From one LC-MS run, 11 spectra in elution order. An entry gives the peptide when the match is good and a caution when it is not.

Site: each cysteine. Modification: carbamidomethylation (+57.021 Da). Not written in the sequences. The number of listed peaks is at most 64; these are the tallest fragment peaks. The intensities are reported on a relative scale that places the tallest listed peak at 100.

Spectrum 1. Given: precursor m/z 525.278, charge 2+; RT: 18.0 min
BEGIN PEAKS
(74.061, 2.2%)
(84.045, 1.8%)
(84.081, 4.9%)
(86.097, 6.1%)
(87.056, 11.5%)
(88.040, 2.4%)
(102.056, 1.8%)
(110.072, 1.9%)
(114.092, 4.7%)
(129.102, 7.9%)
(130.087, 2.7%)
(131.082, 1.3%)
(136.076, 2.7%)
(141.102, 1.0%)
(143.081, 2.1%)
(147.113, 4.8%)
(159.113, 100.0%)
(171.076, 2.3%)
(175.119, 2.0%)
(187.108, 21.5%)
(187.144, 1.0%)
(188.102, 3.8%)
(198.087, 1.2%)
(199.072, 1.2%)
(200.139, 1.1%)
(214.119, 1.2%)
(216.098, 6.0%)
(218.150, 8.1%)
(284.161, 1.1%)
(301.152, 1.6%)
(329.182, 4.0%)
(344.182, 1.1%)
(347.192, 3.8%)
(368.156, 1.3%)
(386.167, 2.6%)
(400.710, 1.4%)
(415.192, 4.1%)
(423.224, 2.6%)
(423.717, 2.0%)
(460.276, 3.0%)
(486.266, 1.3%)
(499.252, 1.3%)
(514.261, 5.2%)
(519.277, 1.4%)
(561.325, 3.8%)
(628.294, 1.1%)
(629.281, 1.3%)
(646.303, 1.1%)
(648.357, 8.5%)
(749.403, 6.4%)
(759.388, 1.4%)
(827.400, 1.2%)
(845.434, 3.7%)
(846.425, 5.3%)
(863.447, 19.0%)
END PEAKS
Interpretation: SVNTSTLEAK
Posterior probability: 90%
Lower-ranked matches: none
Molecular formula: C43H76N12O18; Matched intensity: 84%; Backbone bonds with an ion: 8 of 9
Ion assignments:
Imm-T 74.061
Imm-E-H2O 84.045
Imm-K-NH3 84.081
Imm-L/I 86.097
Imm-N 87.056
Imm-E 102.056
y1-H2O 129.102
y1-NH3 130.087
y1 147.113
a2 159.113
b2 187.108
internal NT-CO 188.102
internal NT-H2O 198.087
y2-H2O 200.139
internal VN 214.119
internal NT 216.098
y2 218.150
b3 301.152
y3-H2O 329.182
internal TLE 344.182
y3 347.192
y8-H2O++ 423.224
y8-NH3++ 423.717
y4 460.276
y5 561.325
y6 648.357
y7 749.403
y8-H2O 845.434
y8-NH3 846.425
y8 863.447

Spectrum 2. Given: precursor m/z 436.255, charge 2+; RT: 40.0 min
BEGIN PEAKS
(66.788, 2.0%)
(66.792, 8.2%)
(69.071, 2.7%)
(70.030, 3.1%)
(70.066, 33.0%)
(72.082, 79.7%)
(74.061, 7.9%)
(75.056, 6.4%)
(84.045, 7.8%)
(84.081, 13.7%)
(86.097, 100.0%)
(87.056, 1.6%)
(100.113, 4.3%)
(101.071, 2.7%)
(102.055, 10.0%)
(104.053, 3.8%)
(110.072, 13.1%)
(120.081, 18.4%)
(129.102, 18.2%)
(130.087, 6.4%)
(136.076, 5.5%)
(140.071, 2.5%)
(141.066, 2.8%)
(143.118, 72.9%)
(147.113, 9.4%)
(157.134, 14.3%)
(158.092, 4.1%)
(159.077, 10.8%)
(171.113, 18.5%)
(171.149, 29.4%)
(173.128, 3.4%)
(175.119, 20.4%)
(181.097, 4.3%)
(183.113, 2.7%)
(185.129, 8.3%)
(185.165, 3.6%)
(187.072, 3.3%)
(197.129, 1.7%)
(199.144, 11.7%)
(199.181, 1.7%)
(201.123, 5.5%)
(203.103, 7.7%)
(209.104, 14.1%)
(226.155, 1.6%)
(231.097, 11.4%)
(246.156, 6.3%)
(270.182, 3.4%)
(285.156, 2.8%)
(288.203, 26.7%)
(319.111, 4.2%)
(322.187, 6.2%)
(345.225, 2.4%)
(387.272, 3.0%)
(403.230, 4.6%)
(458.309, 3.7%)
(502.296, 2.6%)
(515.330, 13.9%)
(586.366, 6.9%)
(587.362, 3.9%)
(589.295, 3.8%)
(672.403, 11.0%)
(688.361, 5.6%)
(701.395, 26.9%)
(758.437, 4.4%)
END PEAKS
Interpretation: LGNEVALR
Posterior probability: 60%
Lower-ranked matches: none
Ion assignments:
Imm-V 72.082
Imm-E-H2O 84.045
Imm-L/I 86.097
Imm-N 87.056
Imm-E 102.055
a2 143.118
internal AL-CO 157.134
y1-NH3 158.092
b2 171.113
y1 175.119
internal AL 185.129
b3 285.156
y2 288.203
y4 458.309
y6 701.395

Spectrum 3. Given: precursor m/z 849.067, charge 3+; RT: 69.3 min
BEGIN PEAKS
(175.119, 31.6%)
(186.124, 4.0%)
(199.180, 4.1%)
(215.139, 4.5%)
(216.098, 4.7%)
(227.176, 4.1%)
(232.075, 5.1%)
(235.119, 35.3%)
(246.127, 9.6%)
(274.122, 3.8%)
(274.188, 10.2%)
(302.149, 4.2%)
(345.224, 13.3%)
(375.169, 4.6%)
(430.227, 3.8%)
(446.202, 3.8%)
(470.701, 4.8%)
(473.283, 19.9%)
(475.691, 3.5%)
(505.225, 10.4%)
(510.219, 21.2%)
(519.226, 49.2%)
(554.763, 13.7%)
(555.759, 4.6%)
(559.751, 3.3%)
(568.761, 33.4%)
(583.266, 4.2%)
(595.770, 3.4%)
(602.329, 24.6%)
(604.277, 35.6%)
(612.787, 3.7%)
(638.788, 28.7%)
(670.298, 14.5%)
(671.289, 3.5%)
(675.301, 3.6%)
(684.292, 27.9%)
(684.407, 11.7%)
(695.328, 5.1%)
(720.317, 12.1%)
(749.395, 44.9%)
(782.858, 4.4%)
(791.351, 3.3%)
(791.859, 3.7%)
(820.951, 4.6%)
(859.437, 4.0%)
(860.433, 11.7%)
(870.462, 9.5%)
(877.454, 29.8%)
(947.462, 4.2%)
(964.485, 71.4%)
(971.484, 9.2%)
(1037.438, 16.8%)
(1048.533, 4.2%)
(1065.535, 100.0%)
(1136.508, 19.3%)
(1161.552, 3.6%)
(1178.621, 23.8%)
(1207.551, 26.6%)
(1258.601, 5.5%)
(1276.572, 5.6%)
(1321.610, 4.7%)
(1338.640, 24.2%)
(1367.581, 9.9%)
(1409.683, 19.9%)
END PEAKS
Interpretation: not identified

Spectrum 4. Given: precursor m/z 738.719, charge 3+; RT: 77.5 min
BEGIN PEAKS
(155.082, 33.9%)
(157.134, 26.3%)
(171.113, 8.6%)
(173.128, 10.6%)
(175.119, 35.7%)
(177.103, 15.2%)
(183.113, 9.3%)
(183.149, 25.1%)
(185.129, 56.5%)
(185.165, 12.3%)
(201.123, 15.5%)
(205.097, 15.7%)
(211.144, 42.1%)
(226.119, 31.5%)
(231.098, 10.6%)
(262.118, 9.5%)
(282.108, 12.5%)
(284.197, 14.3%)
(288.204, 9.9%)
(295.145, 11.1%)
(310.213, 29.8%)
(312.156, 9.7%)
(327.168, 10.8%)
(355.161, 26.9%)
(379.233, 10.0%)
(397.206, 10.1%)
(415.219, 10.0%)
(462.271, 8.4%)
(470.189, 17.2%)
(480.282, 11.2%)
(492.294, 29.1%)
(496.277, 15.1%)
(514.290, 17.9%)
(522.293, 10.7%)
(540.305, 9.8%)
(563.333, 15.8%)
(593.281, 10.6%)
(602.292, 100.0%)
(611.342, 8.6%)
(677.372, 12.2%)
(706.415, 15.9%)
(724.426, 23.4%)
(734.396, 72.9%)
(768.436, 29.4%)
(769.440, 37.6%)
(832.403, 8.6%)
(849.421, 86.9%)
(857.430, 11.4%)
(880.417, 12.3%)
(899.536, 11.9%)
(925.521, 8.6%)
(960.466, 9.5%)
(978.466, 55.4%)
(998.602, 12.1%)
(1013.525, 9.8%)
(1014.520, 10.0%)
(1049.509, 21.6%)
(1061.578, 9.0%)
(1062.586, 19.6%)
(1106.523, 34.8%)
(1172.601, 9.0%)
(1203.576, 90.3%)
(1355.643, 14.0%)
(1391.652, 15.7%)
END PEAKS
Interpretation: no confident match

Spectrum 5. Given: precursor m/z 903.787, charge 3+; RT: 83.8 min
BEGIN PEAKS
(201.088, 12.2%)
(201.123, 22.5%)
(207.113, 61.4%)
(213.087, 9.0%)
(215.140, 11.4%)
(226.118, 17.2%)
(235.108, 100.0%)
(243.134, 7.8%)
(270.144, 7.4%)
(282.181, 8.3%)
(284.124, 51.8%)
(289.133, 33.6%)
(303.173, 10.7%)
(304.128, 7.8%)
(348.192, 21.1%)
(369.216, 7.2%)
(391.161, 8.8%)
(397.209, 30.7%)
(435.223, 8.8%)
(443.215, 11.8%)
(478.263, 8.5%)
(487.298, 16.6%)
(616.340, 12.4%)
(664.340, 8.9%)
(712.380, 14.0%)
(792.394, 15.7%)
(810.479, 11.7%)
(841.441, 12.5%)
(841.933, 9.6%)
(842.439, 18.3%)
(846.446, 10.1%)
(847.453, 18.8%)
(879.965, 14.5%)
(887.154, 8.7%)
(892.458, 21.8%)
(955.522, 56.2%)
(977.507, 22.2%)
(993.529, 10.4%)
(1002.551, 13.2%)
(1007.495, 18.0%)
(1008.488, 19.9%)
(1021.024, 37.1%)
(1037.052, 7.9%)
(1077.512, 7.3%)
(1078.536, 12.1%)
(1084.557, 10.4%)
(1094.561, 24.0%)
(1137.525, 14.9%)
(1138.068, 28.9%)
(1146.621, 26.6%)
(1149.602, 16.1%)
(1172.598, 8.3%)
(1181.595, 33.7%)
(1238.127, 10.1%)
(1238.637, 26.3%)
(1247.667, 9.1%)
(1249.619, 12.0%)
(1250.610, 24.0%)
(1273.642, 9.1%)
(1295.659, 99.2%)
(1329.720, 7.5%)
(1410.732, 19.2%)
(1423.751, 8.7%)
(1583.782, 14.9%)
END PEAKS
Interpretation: unknown

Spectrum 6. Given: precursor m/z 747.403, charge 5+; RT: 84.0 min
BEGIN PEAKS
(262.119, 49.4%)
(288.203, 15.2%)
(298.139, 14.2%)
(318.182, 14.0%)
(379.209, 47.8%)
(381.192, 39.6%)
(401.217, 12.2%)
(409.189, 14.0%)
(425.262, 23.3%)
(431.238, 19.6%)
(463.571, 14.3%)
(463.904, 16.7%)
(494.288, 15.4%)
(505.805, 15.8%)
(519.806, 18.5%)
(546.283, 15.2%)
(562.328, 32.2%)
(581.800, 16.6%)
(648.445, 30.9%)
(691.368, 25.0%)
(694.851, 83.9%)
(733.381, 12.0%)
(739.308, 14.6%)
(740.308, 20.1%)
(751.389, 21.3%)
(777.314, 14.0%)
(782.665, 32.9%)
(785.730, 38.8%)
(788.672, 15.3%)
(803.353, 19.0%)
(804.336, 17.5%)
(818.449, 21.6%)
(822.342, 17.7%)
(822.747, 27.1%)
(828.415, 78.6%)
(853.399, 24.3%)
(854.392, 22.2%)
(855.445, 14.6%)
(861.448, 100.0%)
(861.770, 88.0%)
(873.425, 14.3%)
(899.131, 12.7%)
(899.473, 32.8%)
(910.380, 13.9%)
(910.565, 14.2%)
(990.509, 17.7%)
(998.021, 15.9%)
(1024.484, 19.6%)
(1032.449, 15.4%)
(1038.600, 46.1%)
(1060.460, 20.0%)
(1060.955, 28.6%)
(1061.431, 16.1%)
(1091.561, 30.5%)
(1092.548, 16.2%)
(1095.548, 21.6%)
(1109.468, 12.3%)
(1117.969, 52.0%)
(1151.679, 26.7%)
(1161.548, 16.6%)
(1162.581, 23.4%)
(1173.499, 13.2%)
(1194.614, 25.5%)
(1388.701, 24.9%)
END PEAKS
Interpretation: unassigned
A peptide near this m/z would explain some peaks: GFGFITQDGGGEDVFCHHTAINMDGFR/4 at m/z 747.08, with b3 262.119, y3 379.209, b4 409.189, y9 1024.484, y10 1161.548

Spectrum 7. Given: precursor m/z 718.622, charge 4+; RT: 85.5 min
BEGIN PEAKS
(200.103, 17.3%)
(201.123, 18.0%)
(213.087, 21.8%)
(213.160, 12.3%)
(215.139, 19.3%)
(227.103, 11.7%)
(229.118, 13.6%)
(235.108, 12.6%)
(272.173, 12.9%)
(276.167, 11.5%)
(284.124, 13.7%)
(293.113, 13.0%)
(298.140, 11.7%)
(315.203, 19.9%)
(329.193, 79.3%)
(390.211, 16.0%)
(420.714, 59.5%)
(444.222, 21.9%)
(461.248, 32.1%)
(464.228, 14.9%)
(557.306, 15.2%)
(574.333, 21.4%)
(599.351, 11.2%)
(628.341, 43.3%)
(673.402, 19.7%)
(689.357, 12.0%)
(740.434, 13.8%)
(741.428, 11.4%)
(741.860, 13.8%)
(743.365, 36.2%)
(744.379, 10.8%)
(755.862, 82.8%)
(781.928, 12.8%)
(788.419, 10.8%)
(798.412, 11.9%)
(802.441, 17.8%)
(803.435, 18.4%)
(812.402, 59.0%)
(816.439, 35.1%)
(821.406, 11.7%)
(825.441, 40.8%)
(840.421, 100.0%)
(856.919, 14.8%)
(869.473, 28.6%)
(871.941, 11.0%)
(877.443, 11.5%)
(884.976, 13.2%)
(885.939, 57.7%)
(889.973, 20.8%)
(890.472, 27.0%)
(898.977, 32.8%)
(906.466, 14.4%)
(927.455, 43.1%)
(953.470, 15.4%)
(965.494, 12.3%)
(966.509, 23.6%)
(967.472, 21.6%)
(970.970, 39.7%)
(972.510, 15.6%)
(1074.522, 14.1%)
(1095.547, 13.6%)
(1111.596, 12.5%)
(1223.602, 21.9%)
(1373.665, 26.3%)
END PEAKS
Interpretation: unassigned
A peptide near this m/z would explain some peaks: AQSSDEIVVGAEYEVLANTR/3 at m/z 717.69, with b2 200.103, y2 276.167, y3 390.211, y4 461.248, y5 574.333, y6 673.402, y7 802.441

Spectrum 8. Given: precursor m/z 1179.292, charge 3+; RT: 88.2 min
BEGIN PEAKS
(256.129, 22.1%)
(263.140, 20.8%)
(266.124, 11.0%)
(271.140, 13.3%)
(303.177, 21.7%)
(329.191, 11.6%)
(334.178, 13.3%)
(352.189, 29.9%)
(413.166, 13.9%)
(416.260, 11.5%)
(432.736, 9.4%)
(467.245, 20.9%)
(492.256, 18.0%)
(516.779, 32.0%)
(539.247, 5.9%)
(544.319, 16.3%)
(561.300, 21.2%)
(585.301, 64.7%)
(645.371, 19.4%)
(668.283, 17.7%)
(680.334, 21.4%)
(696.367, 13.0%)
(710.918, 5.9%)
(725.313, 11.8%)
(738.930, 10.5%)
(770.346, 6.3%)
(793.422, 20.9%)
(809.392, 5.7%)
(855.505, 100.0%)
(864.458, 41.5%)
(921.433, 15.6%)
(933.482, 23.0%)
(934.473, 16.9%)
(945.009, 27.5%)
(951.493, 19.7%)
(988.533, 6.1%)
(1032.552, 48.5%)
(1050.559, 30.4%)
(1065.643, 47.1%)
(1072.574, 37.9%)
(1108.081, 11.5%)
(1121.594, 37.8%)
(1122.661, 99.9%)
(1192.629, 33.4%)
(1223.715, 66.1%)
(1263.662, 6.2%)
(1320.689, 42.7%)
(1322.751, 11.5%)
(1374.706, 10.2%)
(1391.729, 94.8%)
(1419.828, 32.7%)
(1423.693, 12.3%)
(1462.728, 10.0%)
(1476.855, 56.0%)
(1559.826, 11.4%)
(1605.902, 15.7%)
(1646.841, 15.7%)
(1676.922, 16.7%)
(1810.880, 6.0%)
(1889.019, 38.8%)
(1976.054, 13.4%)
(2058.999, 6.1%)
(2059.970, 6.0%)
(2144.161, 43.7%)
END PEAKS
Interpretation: no peptide assigned

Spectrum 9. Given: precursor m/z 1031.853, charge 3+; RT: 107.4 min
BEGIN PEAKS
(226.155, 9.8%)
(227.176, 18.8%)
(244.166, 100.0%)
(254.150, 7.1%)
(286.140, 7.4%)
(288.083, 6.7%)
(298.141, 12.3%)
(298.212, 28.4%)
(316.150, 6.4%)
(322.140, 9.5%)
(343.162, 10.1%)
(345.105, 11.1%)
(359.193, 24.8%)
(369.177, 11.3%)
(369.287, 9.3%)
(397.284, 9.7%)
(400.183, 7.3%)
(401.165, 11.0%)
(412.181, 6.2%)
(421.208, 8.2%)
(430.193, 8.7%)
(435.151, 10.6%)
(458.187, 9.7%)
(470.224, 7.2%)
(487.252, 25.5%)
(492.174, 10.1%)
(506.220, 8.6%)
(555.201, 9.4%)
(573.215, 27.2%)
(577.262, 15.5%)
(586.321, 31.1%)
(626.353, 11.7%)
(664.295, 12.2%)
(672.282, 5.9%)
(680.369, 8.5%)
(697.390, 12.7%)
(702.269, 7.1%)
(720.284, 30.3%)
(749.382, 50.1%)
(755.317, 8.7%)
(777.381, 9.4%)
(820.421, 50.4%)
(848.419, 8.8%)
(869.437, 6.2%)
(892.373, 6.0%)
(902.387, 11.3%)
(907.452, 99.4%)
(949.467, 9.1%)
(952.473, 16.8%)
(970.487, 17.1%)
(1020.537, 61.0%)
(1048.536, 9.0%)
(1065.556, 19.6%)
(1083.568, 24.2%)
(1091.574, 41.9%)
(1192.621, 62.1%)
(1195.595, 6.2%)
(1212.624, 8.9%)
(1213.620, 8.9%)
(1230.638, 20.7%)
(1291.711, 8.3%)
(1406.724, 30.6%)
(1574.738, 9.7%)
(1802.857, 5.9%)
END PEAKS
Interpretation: none found

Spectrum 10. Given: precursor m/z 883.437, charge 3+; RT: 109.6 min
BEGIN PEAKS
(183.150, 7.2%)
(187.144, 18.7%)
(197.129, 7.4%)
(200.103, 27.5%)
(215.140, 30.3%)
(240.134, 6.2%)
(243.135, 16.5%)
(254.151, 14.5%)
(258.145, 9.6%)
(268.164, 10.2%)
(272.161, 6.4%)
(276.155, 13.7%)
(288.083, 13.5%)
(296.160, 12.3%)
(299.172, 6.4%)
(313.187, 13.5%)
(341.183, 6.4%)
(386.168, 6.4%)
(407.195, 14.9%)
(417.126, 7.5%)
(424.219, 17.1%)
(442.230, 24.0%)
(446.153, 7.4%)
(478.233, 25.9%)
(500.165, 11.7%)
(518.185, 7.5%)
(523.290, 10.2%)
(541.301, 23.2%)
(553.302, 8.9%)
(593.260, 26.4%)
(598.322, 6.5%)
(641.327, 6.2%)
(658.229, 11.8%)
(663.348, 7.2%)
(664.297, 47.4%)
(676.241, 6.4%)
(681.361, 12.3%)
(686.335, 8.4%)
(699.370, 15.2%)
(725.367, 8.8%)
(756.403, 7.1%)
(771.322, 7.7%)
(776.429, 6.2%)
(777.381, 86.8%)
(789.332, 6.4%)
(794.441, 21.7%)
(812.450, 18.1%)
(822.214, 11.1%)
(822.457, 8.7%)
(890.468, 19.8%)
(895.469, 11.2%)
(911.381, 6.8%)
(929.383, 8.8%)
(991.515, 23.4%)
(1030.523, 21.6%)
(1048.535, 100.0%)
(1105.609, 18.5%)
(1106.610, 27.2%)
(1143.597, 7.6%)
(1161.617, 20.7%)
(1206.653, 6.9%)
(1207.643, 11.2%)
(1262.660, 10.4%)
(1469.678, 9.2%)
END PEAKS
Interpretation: unidentified

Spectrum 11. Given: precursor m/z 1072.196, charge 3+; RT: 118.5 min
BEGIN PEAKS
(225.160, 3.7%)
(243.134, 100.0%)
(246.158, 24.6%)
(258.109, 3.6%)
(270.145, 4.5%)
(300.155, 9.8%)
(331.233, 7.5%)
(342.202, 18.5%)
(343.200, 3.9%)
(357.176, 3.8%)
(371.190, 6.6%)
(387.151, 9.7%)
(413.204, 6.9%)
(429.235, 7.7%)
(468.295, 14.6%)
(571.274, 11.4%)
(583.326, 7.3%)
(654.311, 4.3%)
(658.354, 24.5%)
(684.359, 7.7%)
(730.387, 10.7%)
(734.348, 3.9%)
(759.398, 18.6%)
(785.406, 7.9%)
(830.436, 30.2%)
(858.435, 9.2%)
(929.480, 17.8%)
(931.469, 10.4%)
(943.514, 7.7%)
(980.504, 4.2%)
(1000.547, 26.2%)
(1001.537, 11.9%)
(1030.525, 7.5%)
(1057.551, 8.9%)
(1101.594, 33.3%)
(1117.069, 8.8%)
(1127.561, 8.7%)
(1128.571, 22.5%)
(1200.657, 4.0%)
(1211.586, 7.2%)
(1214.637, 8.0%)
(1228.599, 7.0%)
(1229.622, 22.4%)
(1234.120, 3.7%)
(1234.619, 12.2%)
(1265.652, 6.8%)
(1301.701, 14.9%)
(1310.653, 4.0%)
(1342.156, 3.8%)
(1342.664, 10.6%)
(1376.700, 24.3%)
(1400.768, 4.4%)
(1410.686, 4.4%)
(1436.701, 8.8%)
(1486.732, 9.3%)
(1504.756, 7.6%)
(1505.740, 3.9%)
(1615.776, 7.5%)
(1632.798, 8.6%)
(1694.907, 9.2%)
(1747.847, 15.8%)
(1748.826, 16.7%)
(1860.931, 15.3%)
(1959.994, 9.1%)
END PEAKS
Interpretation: not identified
A peptide near this m/z would explain some peaks: LEVSTSESFSSVVLDQQFTAQAQFDHALK/3 at m/z 1071.53, with b2 243.134, y3 331.233, b3 342.202, b4 429.235, y4 468.295, y6 730.387, y8 929.480, y11 1229.622, y12 1376.700, y13 1504.756, y15 1747.847, y16 1860.931, y17 1959.994

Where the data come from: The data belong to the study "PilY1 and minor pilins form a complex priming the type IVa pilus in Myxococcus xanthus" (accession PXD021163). Species: Myxococcus xanthus DK 1622. Sample conditions: strain: DK1622 derivative. The peptides result from digestion with trypsin. MS used: Q Exactive.